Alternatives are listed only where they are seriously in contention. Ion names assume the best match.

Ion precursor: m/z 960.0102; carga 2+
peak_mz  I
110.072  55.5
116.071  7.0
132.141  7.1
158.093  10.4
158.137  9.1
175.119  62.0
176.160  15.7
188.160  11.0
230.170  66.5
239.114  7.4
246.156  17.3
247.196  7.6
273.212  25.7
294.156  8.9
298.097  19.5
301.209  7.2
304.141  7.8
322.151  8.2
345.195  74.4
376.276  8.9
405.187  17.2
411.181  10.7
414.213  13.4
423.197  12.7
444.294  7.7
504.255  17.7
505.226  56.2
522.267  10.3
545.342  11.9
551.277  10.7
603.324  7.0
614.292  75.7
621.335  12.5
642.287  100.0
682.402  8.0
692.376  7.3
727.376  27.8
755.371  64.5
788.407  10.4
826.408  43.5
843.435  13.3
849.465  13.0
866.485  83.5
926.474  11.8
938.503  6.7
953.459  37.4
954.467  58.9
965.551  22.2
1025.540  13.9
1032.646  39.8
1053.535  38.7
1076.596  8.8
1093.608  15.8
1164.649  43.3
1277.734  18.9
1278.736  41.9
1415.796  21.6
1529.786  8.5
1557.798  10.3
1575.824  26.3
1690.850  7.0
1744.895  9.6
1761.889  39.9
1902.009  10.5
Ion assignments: {"175.119": "y1", "246.156": "y2", "444.294": "y4", "545.342": "y5", "682.402": "y6", "866.485": "y8", "965.551": "y9", "1093.608": "y10", "1164.649": "y11", "1277.734": "y12", "345.195": "b1", "505.226": "b2", "642.287": "b3", "755.371": "b4", "826.408": "b5", "954.467": "b6", "1053.535": "b7", "1744.895": "b14", "158.093": "y1-17", "849.465": "y8-17", "614.292": "a3", "727.376": "a4", "926.474": "a6", "1025.540": "a7", "239.114": "internal-HT", "298.097": "internal-C[Carbamidomethyl]H", "304.141": "internal-PSH-18", "322.151": "internal-PSH", "411.181": "internal-C[Carbamidomethyl]HL", "423.197": "internal-PSHT", "522.267": "internal-PSHTV", "621.335": "internal-PSHTVV", "110.072": "imm. H", "230.170": "intact tag"}
ID: [TMT6plex]-DC[Carbamidomethyl]HLAQVPSHTVVAR 0.99
PTMs: a TMT 6/10/11-plex tag on the N-terminus and carbamidomethylation on C2 | Intensity explained: 70% | Bond coverage: 12 of 14 | Organism: Homo sapiens | Neutral mass: 1918.006 Da

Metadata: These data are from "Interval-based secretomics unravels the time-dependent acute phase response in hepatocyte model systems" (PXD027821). Sample source (organism): Homo sapiens. Conditions of this sample: material: secretome (cell culture supernatant). Protease for the digest: trypsin. Analysis was carried out on Q Exactive.